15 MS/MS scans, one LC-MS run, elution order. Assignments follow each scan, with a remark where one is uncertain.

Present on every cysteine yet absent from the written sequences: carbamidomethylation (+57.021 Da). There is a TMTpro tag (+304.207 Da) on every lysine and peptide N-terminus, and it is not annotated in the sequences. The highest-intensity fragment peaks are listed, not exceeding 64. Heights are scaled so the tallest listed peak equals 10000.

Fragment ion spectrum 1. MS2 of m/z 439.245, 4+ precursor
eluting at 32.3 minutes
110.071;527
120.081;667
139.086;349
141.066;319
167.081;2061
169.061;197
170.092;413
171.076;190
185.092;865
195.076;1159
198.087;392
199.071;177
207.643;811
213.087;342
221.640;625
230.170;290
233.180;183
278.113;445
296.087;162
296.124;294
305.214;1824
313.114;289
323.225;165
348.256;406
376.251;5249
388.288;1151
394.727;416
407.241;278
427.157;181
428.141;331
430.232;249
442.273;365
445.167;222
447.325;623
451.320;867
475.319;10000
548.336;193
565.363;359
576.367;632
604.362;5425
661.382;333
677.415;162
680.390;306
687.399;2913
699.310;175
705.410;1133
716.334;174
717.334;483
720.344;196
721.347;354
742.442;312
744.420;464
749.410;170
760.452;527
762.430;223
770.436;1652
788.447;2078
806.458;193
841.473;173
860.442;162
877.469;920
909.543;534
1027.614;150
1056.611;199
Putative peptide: none found

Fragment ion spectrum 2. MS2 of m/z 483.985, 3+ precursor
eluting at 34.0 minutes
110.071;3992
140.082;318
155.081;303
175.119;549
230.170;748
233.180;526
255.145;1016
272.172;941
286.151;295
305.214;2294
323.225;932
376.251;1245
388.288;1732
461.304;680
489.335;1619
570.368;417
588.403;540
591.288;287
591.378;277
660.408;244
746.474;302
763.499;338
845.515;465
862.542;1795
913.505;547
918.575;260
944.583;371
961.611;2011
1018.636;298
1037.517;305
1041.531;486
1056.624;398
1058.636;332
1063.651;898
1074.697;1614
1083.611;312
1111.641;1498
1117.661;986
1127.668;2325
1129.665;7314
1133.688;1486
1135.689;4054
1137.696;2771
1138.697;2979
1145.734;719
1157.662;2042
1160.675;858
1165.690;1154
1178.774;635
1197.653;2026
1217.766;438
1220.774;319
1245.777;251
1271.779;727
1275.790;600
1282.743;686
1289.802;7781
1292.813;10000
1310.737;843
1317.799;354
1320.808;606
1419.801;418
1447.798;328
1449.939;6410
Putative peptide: AIVGTKPR (confidence 0.90)
Calculated monoisotopic mass: 1448.9324 Da; Explained intensity: 24%; Termini: one end was not made by the enzyme
Identified fragments:
y1: 175.119
y2: 272.172
y5: 862.542
y6: 961.611
y7: 1074.697
b1: 376.251
b2: 489.335
b3: 588.403
b5: 746.474
b6: 1178.774
y2-NH3: 255.145
y5-NH3: 845.515
y6-NH3: 944.583
precursor: 1449.939
cleaved tag: 305.214

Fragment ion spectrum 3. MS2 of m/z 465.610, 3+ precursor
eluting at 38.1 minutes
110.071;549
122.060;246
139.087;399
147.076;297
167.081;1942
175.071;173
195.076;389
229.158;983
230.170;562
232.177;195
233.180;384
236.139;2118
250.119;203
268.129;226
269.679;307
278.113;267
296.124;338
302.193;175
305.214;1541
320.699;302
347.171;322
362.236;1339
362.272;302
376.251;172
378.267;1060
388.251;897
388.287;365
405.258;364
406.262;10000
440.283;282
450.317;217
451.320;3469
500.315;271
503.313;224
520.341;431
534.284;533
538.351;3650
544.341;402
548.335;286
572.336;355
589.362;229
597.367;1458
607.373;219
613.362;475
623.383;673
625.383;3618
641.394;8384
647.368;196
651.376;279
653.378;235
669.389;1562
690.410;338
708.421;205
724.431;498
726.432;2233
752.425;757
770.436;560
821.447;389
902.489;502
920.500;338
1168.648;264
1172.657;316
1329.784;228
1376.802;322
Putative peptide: TPS(-h2o)PTSSK (confidence 0.75); else TPSPT(-h2o)SSK (confidence 0.10)
Identified fragments for the leading candidate:
y1: 451.320
y2: 538.351
y2^2+: 269.679
y3: 625.383
y4: 726.432
b1: 406.262
b2: 503.313
b3: 572.336
b4: 669.389
b5: 770.436
y2-H2O: 520.341
y3-H2O: 607.373
y4-H2O: 708.421
b4-H2O: 651.376
b5-H2O: 752.425
a1: 378.267
a3: 544.341
a4: 641.394
internal-PS(-h2o)-CO: 139.087
internal-SS-CO: 147.076
internal-PS(-h2o): 167.081
internal-SS: 175.071
internal-S(-h2o)PT-H2O: 250.119
internal-S(-h2o)PT: 268.129
cleaved tag: 305.214

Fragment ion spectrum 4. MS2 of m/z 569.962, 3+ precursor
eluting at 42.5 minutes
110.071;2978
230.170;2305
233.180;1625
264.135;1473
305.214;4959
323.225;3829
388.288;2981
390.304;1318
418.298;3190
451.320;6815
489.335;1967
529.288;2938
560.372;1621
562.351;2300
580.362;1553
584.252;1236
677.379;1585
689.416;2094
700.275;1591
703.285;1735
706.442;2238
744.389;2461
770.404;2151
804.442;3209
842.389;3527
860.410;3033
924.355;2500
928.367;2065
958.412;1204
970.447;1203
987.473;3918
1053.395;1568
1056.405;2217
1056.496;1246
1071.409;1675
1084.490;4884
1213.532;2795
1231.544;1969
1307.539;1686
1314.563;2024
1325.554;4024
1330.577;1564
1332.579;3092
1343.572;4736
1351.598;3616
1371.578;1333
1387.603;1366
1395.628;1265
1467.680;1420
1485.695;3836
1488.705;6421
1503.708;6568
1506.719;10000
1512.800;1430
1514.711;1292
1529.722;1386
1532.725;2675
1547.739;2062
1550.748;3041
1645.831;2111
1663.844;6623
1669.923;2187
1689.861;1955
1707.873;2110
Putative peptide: LAAEDATNEK plus a calcium ion in place of two protons (+37.947 Da), site not determined (confidence 0.40); else none of these (confidence 0.60)
Identified fragments:
y1: 451.320
y2: 580.362
b1: 418.298
b2: 489.335
b3: 560.372
b4: 689.416
b5: 842.389
y2-H2O: 562.351
y3-NH3: 677.379
a1: 390.304
precursor: 1707.873
cleaved tag: 305.214

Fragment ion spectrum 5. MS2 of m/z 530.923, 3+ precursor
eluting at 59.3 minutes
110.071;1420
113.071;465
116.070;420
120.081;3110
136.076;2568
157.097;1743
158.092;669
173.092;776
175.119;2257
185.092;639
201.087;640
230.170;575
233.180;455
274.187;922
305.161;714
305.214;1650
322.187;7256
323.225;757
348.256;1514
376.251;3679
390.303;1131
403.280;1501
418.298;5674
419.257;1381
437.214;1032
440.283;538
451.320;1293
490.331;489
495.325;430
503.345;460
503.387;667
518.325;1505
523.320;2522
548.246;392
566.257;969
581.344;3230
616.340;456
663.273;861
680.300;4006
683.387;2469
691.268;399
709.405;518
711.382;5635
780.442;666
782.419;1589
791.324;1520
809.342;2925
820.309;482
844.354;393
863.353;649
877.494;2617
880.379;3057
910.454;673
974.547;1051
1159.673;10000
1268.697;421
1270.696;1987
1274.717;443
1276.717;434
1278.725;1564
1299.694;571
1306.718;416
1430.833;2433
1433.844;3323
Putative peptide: AFGMAENEDFR (confidence 0.99)
Calculated monoisotopic mass: 1589.7469 Da; Explained intensity: 47%; Termini: one end was not made by the enzyme
Identified fragments:
y1: 175.119
y2: 322.187
y3: 437.214
y4: 566.257
y5: 680.300
y6: 809.342
y7: 880.379
b1: 376.251
b2: 523.320
b4: 711.382
b5: 782.419
y1-NH3: 158.092
y2-NH3: 305.161
y4-H2O: 548.246
y5-NH3: 663.273
y6-H2O: 791.324
y7-NH3: 863.353
a1: 348.256
a2: 495.325
a4: 683.387
internal-AE-CO: 173.092
internal-AE: 201.087
Imm-F: 120.081
cleaved tag: 305.214

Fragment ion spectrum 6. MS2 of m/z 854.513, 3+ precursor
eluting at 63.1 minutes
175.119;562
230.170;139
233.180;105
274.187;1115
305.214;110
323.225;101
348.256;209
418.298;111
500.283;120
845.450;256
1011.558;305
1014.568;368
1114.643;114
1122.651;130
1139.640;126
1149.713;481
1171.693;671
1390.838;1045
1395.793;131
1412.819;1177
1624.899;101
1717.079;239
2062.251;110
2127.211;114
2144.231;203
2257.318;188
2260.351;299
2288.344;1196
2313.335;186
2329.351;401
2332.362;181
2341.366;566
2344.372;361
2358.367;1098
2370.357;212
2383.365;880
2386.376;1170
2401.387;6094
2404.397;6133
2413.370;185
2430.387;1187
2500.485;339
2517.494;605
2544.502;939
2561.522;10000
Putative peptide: LSKPDLKPFTPEVR plus a sodium ion in place of a proton (+21.982 Da), site not determined (confidence 0.90)
Identified fragments:
y1: 175.119
y2: 274.187
y4: 500.283
y7: 845.450
y9: 1390.838
y11: 1624.899
y13: 2144.231
b1: 418.298
b5: 1171.693
b7: 1717.079
b10: 2062.251
b12: 2288.344
y13-NH3: 2127.211
a12: 2260.351
precursor: 2561.522
cleaved tag: 305.214

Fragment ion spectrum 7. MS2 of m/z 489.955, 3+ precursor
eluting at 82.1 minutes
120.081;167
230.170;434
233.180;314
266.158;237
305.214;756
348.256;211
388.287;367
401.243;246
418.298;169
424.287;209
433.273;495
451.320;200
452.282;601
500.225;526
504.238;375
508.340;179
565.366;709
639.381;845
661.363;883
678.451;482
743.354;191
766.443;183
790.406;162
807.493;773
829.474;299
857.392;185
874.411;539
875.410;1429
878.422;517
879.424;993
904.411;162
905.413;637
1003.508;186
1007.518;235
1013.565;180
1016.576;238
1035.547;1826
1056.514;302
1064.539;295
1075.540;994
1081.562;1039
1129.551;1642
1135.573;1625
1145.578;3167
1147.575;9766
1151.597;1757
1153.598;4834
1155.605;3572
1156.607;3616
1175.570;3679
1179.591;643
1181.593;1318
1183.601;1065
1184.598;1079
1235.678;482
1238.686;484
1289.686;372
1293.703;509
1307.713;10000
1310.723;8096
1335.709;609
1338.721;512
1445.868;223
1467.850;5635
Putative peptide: FLLEMGK plus a sodium ion in place of a proton (+21.982 Da), site not determined (confidence 0.40); else none of these (confidence 0.60)
Identified fragments:
y1: 451.320
y2: 508.340
y3: 639.381
y4: 790.406
y6: 1016.576
b1: 452.282
b2: 565.366
b3: 678.451
b4: 829.474
a1: 424.287
precursor: 1467.850
Imm-F: 120.081
cleaved tag: 305.214

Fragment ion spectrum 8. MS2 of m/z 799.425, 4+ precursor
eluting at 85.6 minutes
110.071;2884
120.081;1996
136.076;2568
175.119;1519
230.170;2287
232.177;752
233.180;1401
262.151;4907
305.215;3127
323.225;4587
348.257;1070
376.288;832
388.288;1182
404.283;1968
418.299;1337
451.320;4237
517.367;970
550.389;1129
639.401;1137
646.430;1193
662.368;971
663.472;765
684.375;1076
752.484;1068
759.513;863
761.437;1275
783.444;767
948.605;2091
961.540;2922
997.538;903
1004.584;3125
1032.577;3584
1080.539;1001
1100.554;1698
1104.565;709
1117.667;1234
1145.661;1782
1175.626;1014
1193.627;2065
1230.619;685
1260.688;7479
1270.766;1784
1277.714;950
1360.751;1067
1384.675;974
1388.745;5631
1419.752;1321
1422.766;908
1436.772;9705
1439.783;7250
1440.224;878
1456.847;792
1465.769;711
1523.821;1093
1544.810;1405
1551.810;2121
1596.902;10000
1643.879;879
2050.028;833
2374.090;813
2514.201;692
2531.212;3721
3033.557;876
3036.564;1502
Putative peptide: RAEVSNAIDQYVTGTIGEGEDLVK with a sodium ion in place of a proton (+21.982 Da); the site is not settled (confidence 0.40); else none of these (confidence 0.60)
Identified fragments:
y1: 451.320
y2: 550.389
y3: 663.472
y12: 1544.810
y13: 1643.879
y16: 2050.028
b6: 961.540
b7: 1032.577
b8: 1145.661
b9: 1260.688
b10: 1388.745
b11: 1551.810
b21-H2O: 2514.201
a7: 1004.584
a8: 1117.667
a10: 1360.751
a11: 1523.821
Imm-Y: 136.076
cleaved tag: 305.215

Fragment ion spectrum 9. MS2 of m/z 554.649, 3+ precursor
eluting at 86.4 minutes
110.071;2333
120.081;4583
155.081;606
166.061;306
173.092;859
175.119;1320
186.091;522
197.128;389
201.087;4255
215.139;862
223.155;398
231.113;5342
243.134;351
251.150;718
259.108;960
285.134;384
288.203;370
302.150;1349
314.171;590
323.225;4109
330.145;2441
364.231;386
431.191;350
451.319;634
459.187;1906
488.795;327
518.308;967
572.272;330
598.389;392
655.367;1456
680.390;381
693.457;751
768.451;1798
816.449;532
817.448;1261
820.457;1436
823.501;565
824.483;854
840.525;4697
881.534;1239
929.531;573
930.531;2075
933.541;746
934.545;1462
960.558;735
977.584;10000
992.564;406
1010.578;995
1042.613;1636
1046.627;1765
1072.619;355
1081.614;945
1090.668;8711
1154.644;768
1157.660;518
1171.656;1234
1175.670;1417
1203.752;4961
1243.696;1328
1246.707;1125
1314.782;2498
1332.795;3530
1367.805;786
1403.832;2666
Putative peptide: EFAEILHFT(-h2o)LR (confidence 0.70); else none of these (confidence 0.30)
Identified fragments:
y1: 175.119
y2: 288.203
y4: 518.308
y5: 655.367
y6: 768.451
y7: 881.534
y8: 1010.578
y9: 1081.614
y8-H2O: 992.564
Imm-H: 110.071
Imm-F: 120.081

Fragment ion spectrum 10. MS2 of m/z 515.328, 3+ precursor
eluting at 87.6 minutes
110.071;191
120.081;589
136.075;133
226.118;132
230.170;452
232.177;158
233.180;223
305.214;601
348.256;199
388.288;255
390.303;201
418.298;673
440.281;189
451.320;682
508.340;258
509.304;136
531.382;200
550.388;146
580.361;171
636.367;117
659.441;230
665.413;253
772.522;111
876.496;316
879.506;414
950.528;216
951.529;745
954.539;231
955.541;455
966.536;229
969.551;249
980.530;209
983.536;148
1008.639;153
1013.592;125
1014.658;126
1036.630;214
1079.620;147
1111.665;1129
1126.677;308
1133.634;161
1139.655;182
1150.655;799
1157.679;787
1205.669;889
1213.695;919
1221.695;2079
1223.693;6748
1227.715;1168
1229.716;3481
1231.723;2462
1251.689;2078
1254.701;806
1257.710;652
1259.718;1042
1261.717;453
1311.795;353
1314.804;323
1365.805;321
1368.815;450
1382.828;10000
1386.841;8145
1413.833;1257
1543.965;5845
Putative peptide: IIQLIEGK plus a sodium ion in place of a proton (+21.982 Da), site not determined (confidence 0.40); else none of these (confidence 0.60)
Identified fragments:
y1: 451.320
y2: 508.340
y6: 1013.592
y7: 1126.677
b1: 418.298
b2: 531.382
b3: 659.441
b4: 772.522
b6: 1036.630
a1: 390.303
a6: 1008.639
precursor: 1543.965
cleaved tag: 305.214

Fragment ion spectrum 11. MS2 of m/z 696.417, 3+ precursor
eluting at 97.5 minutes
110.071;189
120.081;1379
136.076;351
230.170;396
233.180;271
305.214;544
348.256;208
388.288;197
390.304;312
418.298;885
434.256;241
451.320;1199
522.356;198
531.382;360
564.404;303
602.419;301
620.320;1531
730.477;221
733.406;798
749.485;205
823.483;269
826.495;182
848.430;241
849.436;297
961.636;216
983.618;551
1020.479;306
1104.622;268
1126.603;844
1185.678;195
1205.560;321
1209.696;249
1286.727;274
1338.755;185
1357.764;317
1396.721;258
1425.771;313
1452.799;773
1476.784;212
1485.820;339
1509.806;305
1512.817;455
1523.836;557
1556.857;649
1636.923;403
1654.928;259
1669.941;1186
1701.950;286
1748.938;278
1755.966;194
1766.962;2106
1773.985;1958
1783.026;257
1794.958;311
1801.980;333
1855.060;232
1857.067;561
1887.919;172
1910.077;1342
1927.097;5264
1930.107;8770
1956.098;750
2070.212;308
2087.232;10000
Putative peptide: ILAQATSDLVNAIK with a sodium ion in place of a proton (+21.982 Da); the site is not settled (confidence 0.90)
Identified fragments:
y1: 451.320
y2: 564.404
y4: 749.485
y6: 961.636
y8: 1185.678
y9: 1286.727
y10: 1357.764
y11: 1485.820
y12: 1556.857
y13: 1669.941
b1: 418.298
b2: 531.382
b3: 602.419
b4: 730.477
b8: 1126.603
b10: 1338.755
b11: 1452.799
b12: 1523.836
b13: 1636.923
a1: 390.304
precursor: 2087.232
cleaved tag: 305.214

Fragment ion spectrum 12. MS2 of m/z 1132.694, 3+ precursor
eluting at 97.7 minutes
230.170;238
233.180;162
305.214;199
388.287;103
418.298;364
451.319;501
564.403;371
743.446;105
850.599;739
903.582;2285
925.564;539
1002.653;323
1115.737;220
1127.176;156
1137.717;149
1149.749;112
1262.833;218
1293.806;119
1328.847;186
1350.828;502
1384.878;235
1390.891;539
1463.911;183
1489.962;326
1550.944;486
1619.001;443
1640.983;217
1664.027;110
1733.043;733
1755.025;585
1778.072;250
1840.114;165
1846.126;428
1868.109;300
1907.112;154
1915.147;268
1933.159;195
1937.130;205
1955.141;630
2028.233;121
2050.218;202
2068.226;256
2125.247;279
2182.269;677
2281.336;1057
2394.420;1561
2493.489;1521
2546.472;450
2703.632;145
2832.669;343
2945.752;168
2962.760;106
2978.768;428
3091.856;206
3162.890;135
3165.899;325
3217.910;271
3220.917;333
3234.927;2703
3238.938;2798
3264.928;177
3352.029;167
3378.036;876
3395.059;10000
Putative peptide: no peptide assigned

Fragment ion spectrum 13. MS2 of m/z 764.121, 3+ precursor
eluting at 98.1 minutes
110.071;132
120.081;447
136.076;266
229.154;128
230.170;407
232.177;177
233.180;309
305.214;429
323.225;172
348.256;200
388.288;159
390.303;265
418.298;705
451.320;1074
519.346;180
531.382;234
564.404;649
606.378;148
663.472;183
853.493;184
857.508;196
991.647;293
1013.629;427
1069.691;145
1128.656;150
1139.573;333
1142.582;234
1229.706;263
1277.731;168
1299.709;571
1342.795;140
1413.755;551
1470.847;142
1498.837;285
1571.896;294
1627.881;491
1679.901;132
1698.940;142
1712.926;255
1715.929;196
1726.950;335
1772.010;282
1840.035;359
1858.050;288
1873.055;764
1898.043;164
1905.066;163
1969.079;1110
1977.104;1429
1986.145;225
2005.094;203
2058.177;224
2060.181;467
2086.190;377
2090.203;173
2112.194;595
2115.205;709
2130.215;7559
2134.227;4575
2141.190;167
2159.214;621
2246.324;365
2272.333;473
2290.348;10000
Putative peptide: ITSLTQLTDNLTVLK, carrying a sodium ion in place of a proton (+21.982 Da) at an undetermined site (confidence 0.90)
Identified fragments:
y1: 451.320
y2: 564.404
y3: 663.472
y6: 991.647
y7: 1128.656
y8: 1229.706
y9: 1342.795
y10: 1470.847
y11: 1571.896
y13: 1772.010
y14: 1873.055
b1: 418.298
b2: 519.346
b3: 606.378
b9: 1299.709
b10: 1413.755
b12: 1627.881
b13: 1726.950
b14: 1840.035
a1: 390.303
precursor: 2290.348
cleaved tag: 305.214

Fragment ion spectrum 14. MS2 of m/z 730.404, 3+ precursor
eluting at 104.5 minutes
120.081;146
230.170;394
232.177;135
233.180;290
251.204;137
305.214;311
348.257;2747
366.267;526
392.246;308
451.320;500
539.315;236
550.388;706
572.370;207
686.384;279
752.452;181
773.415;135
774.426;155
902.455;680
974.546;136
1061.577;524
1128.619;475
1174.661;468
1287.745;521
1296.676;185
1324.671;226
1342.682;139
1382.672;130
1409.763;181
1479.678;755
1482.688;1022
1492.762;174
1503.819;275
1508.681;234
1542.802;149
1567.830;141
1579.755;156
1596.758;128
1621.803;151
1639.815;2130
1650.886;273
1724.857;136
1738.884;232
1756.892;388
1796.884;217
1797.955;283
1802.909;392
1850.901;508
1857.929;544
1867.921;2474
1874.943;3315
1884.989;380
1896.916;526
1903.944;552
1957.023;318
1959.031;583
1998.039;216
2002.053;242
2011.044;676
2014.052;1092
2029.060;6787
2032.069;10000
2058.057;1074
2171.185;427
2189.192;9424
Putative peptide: SFFSEIISSISDVK and a sodium ion in place of a proton (+21.982 Da), position not fixed by the fragments (confidence 0.40); else none of these (confidence 0.60)
Identified fragments:
y1: 451.320
y2: 550.388
y4: 774.426
y6: 974.546
y7: 1061.577
y8: 1174.661
y9: 1287.745
y11: 1503.819
y12: 1650.886
y13: 1797.955
b1: 392.246
b2: 539.315
b3: 686.384
b4: 773.415
b5: 902.455
b7: 1128.619
b12: 1639.815
b13: 1738.884
b12-H2O: 1621.803
precursor: 2189.192
Imm-F: 120.081
cleaved tag: 305.214

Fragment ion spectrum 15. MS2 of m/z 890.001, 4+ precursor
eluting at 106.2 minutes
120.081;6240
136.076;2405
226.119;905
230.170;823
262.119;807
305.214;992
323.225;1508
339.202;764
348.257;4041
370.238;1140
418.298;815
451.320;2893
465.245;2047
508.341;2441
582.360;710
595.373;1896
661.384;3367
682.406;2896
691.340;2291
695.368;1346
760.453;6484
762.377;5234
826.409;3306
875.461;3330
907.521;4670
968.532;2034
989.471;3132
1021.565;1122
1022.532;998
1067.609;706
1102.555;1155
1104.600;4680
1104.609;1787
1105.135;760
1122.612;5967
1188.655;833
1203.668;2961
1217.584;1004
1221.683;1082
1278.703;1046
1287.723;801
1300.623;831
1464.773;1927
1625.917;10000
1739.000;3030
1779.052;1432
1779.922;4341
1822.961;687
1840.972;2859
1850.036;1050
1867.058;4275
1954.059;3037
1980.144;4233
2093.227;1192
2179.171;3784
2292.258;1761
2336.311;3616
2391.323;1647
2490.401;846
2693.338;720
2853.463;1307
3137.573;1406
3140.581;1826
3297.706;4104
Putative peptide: no peptide assigned

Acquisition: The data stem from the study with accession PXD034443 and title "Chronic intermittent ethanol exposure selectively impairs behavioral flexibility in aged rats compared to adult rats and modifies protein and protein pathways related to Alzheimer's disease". Sample origin: Rattus norvegicus. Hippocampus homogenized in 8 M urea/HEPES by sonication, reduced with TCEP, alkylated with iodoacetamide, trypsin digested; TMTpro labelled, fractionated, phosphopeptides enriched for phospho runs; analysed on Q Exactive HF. Recorded for this sample: material: hippocampus; time: aged (70 weeks old at start); tmt mix: ethanol gavage and water gavage rats; fraction: 19. The proteins had been digested by trypsin. Tandem mass spectra were obtained on Q Exactive HF.